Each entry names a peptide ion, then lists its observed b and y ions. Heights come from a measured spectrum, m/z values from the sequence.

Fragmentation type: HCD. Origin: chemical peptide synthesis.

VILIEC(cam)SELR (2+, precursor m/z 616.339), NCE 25
175.119(40) (y1)
213.160(999) (b2)
288.203(70) (y2)
326.244(599) (b3)
397.179(40) (y6++)
417.246(30) (y3)
439.328(90) (b4)
453.721(50) (y7++)
504.278(80) (y4)
510.263(360) (y8++)
566.805(60) (y9++)
568.370(30) (b5)
664.308(250) (y5)
793.351(729) (y6)
906.435(519) (y7)
1019.519(779) (y8)
1132.603(20) (y9)

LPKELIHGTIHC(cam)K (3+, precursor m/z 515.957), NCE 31
147.113(185) (y1)
211.144(222) (b2)
307.143(555) (y2)
416.258(148) (b7++)
426.711(370) (y7++)
444.202(222) (y3)
468.282(148) (b4)
483.253(37) (y8++)
495.293(37) (b9++)
539.795(111) (y9++)
557.286(111) (y4)
581.366(259) (b5)
604.316(444) (y10++)
620.364(74) (b11++)
658.334(111) (y5)
668.364(777) (y11++)
694.450(111) (b6)
715.356(629) (y6)
716.890(999) (y12++)
852.414(296) (y7)
965.499(74) (y8)
989.578(74) (b9)
1078.583(74) (y9)
1207.625(74) (y10)

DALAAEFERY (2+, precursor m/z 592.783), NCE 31
182.081(200) (y1)
187.071(569) (b2)
300.155(739) (b3)
338.182(120) (y2)
371.193(230) (b4)
442.230(60) (b5)
467.225(90) (y3)
499.751(20) (y8++)
571.272(20) (b6)
614.293(340) (y4)
743.336(410) (y5)
814.373(949) (y6)
885.410(999) (y7)
998.494(120) (y8)

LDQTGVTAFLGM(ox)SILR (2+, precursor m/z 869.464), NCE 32
175.119(150) (y1)
229.118(170) (b2)
288.203(80) (y2)
357.177(120) (b3)
458.225(100) (b4)
488.319(90) (y4)
515.246(70) (b5)
614.314(80) (b6)
635.354(60) (y5)
692.376(400) (y6)
805.460(330) (y7)
952.528(410) (y8)
1023.566(390) (y9)
1124.613(999) (y10)
1223.682(110) (y11)
1280.703(430) (y12)
1381.751(180) (y13)

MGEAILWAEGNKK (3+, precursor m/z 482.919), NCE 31
147.113(80) (y1)
189.069(180) (b2)
223.640(10) (y4++)
275.208(70) (y2)
288.161(10) (y5++)
318.112(100) (b3)
323.680(80) (y6++)
389.149(190) (b4)
389.251(30) (y3)
416.719(140) (y7++)
446.272(320) (y4)
473.261(160) (y8++)
502.233(160) (b5)
529.803(110) (y9++)
565.322(190) (y10++)
575.315(400) (y5)
615.317(70) (b6)
629.843(100) (y11++)
646.352(999) (y6)
658.354(679) (y12++)
801.396(20) (b7)
832.431(959) (y7)
945.515(579) (y8)
1058.599(70) (y9)
1129.636(40) (y10)

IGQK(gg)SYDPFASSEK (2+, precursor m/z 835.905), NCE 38
147.113(170) (y1)
171.113(70) (b2)
276.155(80) (y2)
299.171(70) (b3)
363.187(210) (y3)
450.219(360) (y4)
521.257(280) (y5)
541.309(40) (b4)
628.341(20) (b5)
668.325(90) (y6)
765.378(999) (y7)
880.405(160) (y8)
1043.468(110) (y9)
1130.500(230) (y10)
1372.638(30) (y11)

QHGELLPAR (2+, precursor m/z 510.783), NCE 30
175.119(120) (y1)
246.156(20) (y2)
266.125(90) (b2)
323.146(10) (b3)
343.209(440) (y3)
446.754(240) (y8++)
456.293(210) (y4)
565.273(10) (b5)
569.377(240) (y5)
678.357(10) (b6)
698.420(130) (y6)
755.441(999) (y7)
775.410(20) (b7)

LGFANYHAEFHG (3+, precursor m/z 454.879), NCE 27
171.113(140) (b2)
213.098(110) (y2)
349.156(70) (y6++)
360.167(100) (y3)
487.709(150) (y8++)
489.209(50) (y4)
523.228(380) (y9++)
560.246(110) (y5)
596.762(390) (y10++)
625.273(999) (y11++)
697.305(190) (y6)
860.369(90) (y7)
974.411(60) (y8)

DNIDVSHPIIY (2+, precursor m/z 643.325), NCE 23
182.081(629) (y1)
230.077(889) (b2)
295.165(320) (y2)
343.161(210) (b3)
458.188(160) (b4)
496.246(120) (b9++)
505.302(150) (y4)
528.790(40) (y9++)
552.788(140) (b10++)
557.257(90) (b5)
642.361(40) (y5)
644.289(40) (b6)
729.393(270) (y6)
781.348(90) (b7)
828.461(210) (y7)
943.488(999) (y8)
991.484(639) (b9)
1056.572(300) (y9)
1104.568(729) (b10)

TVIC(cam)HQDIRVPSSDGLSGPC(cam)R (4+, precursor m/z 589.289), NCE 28
175.119(30) (y1)
201.123(160) (b2)
216.605(150) (y3++)
245.116(90) (y4++)
288.632(180) (y5++)
314.207(20) (b3)
335.150(30) (y2)
345.174(20) (y6++)
432.202(230) (y3)
489.224(380) (y4)
536.931(20) (b14+++)
555.939(40) (b15+++)
562.287(20) (b9++)
576.256(869) (y5)
611.297(20) (b5)
611.822(30) (b10++)
622.644(30) (b17+++)
627.639(90) (y17+++)
680.983(70) (y18+++)
689.340(30) (y6)
694.341(10) (y13++)
703.864(30) (b12++)
718.677(380) (y19+++)
746.361(50) (y7)
747.380(40) (b13++)
750.883(70) (y14++)
751.700(20) (y20+++)
804.894(120) (b14++)
808.396(20) (y15++)
833.404(999) (b15++)
854.383(70) (b7)
872.426(40) (y16++)
889.946(160) (b16++)
940.955(50) (y17++)
1222.636(20) (b10)

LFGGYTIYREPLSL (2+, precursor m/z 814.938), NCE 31
132.102(90) (y1)
219.134(340) (y2)
261.160(410) (b2)
318.181(130) (b3)
332.218(30) (y3)
375.203(100) (b4)
429.271(190) (y4)
538.266(70) (b5)
558.313(30) (y5)
600.806(40) (b10++)
639.314(70) (b6)
649.332(60) (b11++)
705.874(10) (b12++)
714.414(280) (y6)
749.390(50) (b13++)
752.398(20) (b7)
758.396(20) (y13++)
877.478(739) (y7)
990.562(420) (y8)
1071.562(110) (b9)
1091.609(809) (y9)
1200.605(220) (b10)
1254.673(190) (y10)
1297.658(50) (b11)
1311.694(190) (y11)
1368.716(999) (y12)
1410.742(110) (b12)
1497.774(20) (b13)
1515.784(80) (y13)

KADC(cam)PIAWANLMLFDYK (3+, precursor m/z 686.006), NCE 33
147.113(200) (y1)
200.139(150) (b2)
310.176(619) (y2)
315.166(60) (b3)
343.171(20) (b6++)
378.689(30) (b7++)
425.203(270) (y3)
471.729(120) (b8++)
475.197(310) (b4)
572.271(470) (y4)
620.811(130) (b11++)
685.356(999) (y5)
742.884(110) (y12++)
756.371(889) (b7)
816.396(699) (y6)
871.426(30) (y14++)
929.480(220) (y7)
942.450(230) (b8)
1013.487(160) (b9)
1043.523(330) (y8)
1114.560(170) (y9)
1127.530(290) (b10)
1240.614(30) (b11)
1300.639(30) (y10)
1371.677(30) (y11)

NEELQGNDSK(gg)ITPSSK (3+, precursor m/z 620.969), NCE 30
147.113(50) (y1)
234.145(90) (y2)
244.093(559) (b2)
321.177(80) (y3)
373.135(360) (b3)
418.230(999) (y4)
437.753(90) (y7++)
481.269(120) (y8++)
486.219(90) (b4)
519.277(709) (y5)
538.783(40) (y9++)
595.804(50) (y10++)
614.278(20) (b5)
624.315(340) (y11++)
632.361(460) (y6)
671.815(20) (b11++)
688.344(230) (y12++)
744.886(380) (y13++)
809.408(260) (y14++)
873.929(70) (y15++)
874.499(80) (y7)
961.531(120) (y8)
1076.558(90) (y9)
1190.601(50) (y10)
1247.623(200) (y11)
1375.681(20) (y12)

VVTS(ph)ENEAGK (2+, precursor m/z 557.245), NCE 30
147.113(50) (y1)
199.144(929) (b2)
204.134(150) (y2)
275.171(170) (y3)
300.192(70) (b3)
404.214(60) (y4)
458.176(350) (y8++)
507.711(180) (y9++)
518.257(170) (y5)
596.233(90) (b5)
647.299(140) (y6)
814.298(300) (y7)
839.318(20) (b7)
915.346(999) (y8)
1014.414(160) (y9)